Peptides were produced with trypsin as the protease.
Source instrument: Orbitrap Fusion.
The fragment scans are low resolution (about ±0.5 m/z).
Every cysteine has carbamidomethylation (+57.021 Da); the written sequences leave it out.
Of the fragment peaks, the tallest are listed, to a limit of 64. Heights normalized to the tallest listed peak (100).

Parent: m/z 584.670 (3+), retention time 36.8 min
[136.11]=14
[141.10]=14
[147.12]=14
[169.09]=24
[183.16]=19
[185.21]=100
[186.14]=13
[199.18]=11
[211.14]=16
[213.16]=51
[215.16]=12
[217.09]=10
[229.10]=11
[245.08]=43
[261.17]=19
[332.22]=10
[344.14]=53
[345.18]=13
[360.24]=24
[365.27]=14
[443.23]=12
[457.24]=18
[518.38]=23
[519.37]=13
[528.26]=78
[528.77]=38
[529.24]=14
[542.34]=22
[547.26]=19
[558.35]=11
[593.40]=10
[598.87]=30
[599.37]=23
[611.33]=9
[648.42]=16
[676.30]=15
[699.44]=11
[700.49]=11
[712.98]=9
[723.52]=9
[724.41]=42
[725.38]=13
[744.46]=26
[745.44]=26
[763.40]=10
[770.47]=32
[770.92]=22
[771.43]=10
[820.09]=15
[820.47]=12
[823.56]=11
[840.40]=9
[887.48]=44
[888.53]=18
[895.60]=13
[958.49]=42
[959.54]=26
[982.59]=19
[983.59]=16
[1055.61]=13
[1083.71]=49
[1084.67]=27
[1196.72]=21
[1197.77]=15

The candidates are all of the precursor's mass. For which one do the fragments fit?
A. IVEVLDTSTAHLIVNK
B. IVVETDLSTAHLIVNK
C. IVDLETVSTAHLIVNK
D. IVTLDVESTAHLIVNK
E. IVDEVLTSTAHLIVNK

E. Matched b and y ions stand at 13 for A, 11 for B, 11 for C, 11 for D and 17 for E.

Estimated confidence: 99%
Labelled peaks:
y(1) 147.12
a(2) 185.21
b(2) 213.16
y(2) 261.17
y(3) 360.24
b(4) 457.24
y(10)^2 542.34
y(15)^3 547.26
y(11)^2 598.87
y(12)^2 648.42
y(13)^2 712.98
y(6) 723.52
y(14)^2 770.92
y(15)^2 820.09
y(8) 895.60
b(9) 958.49
b(9) 13C 959.54
y(9) 982.59
y(10) 1083.71
y(10) 13C 1084.67
y(11) 1196.72
y(11) 13C 1197.77